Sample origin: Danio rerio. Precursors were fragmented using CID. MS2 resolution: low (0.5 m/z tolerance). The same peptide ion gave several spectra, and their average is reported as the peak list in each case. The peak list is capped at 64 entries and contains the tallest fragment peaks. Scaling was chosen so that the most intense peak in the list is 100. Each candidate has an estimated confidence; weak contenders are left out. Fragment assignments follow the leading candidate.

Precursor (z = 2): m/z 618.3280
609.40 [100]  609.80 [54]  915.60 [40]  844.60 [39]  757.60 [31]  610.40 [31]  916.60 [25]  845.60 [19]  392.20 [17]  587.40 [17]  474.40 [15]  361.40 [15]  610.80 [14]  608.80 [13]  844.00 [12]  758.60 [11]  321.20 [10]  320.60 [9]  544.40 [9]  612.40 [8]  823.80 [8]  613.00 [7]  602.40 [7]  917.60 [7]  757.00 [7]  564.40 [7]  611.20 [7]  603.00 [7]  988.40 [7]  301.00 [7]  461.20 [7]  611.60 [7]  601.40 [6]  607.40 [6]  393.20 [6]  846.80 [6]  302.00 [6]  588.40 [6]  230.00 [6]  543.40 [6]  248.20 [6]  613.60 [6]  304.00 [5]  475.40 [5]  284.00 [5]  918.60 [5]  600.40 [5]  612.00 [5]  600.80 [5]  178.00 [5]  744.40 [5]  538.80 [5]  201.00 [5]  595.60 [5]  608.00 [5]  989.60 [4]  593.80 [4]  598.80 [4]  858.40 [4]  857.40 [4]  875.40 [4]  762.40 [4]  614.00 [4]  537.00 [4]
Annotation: 248.20 [y_2+ +TK] | 361.40 [y_3+ +L] | 474.40 [y_4+ +I] | 587.40 [y_5+ +I] | 757.60 [y_7+ +GI] | 844.60 [y_8+ +S] | 915.60 [y_9+ +A] | 321.20 [b_2+ +C(+57.02)C(+57.02)] | 392.20 [b_3+ +A] | 762.40 [b_7+] | 875.40 [b_8+ +I] | 461.20 [b_4-H2O+] | 744.40 [b_7-H2O+] | 857.40 [b_8-H2O+] | 609.40 [prec-H2O++] | 393.20 [b_3+ M+1] | 475.40 [y_4+ M+1] | 588.40 [y_5+ M+1] | 758.60 [y_7+ M+1] | 845.60 [y_8+ M+1] | 916.60 [y_9+ M+1]
Peptide candidates: {"C(+57.02)C(+57.02)ASGIIILTK": "99%"}
Calculated mass: 1234.6414 Da | Share of listed intensity explained: 52% | Backbone bonds with an ion: 7 of 10 | Order not fixed by the main ion series: G5-I6, T10-K11